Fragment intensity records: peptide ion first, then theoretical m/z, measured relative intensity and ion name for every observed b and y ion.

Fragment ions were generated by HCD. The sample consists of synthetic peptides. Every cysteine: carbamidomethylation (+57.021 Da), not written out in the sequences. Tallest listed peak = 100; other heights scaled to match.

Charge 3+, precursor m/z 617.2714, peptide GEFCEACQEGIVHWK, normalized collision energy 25
147.113 2 y1
187.071 23 b2
285.163 1 y4^2+
333.192 8 y2
334.140 5 b3
341.705 1 y5^2+
370.216 3 y6^2+
434.737 1 y7^2+
470.251 8 y3
494.170 3 b4
498.767 2 y8^2+
569.319 9 y4
578.782 9 y9^2+
614.301 20 y10^2+
623.213 2 b5
678.822 35 y11^2+
682.404 2 y5
694.250 2 b6
739.425 15 y6
758.837 70 y12^2+
832.371 100 y13^2+
854.281 1 b7
868.468 6 y7
982.339 2 b8
996.526 4 y8
1156.557 3 y9
1227.594 3 y10
1356.636 1 y11

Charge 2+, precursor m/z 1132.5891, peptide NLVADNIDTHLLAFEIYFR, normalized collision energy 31
175.119 20 y1
228.134 100 b2
322.187 14 y2
327.203 80 b3
398.240 13 b4
485.251 34 y3
513.267 16 b5
598.335 32 y4
627.310 19 b6
654.859 5 y10^2+
660.351 1 b12^2+
705.382 6 y11^2+
727.377 29 y5
740.394 22 b7
762.896 5 y12^2+
819.438 4 y13^2+
833.925 2 b15^2+
855.421 8 b8
874.446 42 y6
876.459 32 y14^2+
933.973 12 y15^2+
945.483 74 y7
956.468 5 b9
969.491 30 y16^2+
1019.026 25 y17^2+
1058.567 73 y8
1093.527 18 b10
1171.651 51 y9
1206.611 21 b11
1308.710 35 y10
1319.695 16 b12
1390.733 8 b13
1409.758 31 y11
1524.785 39 y12
1537.801 4 b14
1637.869 6 y13
1751.911 4 y14
1866.938 2 y15
1937.976 4 y16

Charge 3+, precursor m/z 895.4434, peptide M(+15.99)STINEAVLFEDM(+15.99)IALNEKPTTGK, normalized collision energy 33
147.113 10 y1
204.134 14 y2
235.075 81 b2
305.182 17 y3
336.122 17 b3
406.230 8 y4
437.735 4 y8^2+
503.282 100 y5
631.377 25 y6
692.292 6 b6
760.420 13 y7
763.329 6 b7
855.424 9 y15^2+
862.398 10 b8
874.463 37 y8
911.966 6 y16^2+
961.501 9 y17^2+
987.547 29 y9
1058.584 45 y10
1171.668 8 y11
1562.773 8 y14

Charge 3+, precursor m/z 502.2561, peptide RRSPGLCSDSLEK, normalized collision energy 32
147.113 36 y1
157.108 1 b2^2+
200.624 3 b3^2+
276.155 12 y2
277.662 1 b5^2+
313.210 1 b2
334.204 1 b6^2+
389.239 2 y3
414.219 3 b7^2+
419.684 2 y7^2+
457.735 2 b8^2+
476.271 11 y4
515.248 100 b9^2+
553.263 1 y10^2+
558.764 73 b10^2+
591.298 2 y5
596.779 1 y11^2+
615.306 48 b11^2+
678.330 4 y6
679.828 82 b12^2+
838.361 4 y7
951.445 1 y8
1008.467 1 y9
1105.519 1 y10
1116.521 1 b10

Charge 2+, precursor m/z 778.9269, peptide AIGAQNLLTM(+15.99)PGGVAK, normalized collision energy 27
147.113 7 y1
185.128 13 b2
218.150 16 y2
242.150 29 b3
313.187 19 b4
317.218 3 y3
374.240 4 y4
431.261 4 y5
441.246 10 b5
528.314 98 y6
555.289 11 b6
622.837 7 y12^2+
658.356 2 y13^2+
668.373 23 b7
675.349 33 y7
686.866 5 y14^2+
743.408 5 y15^2+
776.397 85 y8
781.457 9 b8
882.504 4 b9
889.481 100 y9
1002.565 35 y10
1029.540 6 b10
1116.608 56 y11
1240.635 1 b13
1244.667 21 y12
1315.704 2 y13
1339.704 2 b14
1372.725 18 y14
1410.741 1 b15

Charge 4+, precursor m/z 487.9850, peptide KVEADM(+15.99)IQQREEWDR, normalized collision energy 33
175.119 43 y1
228.171 3 b2
272.142 2 b5^2+
290.146 6 y2
345.660 8 b6^2+
357.213 7 b3
428.250 7 b4
445.709 7 y6^2+
448.891 1 b11^3+
466.231 2 b8^2+
476.225 13 y3
509.739 46 y7^2+
543.277 44 b5
553.931 1 b13^3+
573.768 100 y8^2+
605.268 5 y4
608.311 2 b10^2+
630.310 48 y9^2+
672.832 2 b11^2+
690.313 17 b6
703.828 2 y10^2+
734.310 5 y5
803.397 2 b7
830.393 2 b13^2+

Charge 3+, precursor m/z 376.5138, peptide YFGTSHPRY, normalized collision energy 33
182.081 4 y1
218.121 1 y3^2+
286.651 18 y4^2+
311.139 2 b2
330.167 13 y5^2+
338.182 6 y2
380.690 9 y6^2+
409.201 17 y7^2+
435.235 100 y3
473.730 2 b8^2+
482.735 6 y8^2+
572.294 24 y4
659.326 39 y5
760.374 13 y6
817.395 24 y7